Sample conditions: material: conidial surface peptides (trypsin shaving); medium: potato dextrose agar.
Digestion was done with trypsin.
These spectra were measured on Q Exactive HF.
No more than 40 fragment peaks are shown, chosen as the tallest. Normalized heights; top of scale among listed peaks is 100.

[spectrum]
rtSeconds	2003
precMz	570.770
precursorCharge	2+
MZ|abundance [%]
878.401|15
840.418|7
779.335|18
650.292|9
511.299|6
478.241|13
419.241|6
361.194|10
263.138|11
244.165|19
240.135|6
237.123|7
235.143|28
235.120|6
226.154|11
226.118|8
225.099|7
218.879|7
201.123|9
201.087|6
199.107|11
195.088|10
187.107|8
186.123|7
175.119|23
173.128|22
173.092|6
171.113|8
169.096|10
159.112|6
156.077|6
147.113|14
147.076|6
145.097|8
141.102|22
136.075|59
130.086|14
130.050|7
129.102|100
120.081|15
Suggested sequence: VYVEGDATMR
Chance of being right: 99%
Modifications: none
Formula: C48H77N13O17S
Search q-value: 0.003
Ions assigned: y1 175.119, y4 478.241, y6 650.292, y7 779.335, y8 878.401, b2 263.138, a2 235.143, imm(Y) 136.075